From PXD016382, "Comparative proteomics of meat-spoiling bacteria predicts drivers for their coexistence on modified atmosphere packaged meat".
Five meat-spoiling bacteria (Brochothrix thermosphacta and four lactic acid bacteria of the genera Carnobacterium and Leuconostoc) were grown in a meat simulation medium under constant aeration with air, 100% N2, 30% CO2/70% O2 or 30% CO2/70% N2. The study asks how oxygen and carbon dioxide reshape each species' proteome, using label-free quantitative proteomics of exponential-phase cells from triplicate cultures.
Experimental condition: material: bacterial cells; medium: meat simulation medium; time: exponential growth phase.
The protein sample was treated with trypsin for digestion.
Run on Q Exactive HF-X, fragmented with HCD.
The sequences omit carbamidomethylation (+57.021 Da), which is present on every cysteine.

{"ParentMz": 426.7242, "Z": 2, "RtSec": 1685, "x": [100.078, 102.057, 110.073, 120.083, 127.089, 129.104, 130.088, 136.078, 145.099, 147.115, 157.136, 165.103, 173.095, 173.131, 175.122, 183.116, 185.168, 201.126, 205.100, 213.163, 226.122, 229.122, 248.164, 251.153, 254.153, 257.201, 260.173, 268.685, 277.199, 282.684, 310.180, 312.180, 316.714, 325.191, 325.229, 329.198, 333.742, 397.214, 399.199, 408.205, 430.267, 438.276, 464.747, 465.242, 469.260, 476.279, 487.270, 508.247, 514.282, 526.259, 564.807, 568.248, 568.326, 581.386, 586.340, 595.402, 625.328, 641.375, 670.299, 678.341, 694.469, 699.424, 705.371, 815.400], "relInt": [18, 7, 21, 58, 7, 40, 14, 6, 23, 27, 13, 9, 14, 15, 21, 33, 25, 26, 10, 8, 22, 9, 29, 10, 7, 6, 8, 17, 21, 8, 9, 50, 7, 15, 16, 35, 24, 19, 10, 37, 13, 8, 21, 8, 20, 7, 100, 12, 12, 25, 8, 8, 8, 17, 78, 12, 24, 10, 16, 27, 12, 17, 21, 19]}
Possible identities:
1) FGAM[Oxidation]PVSK (confidence 0.90)
Mods: oxidation on M4
Precursor mass error: +14.9 ppm
Cleavages seen: 4 of 7
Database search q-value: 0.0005
Neutral mass: 851.434 Da
Order not shown by the fragments: A3-M4, P5-S7
Fragment assignments: 120.083 imm. F, 130.088 y(1)-17, 147.115 y(1), 205.100 b(2), 430.267 y(4), 705.371 y(7)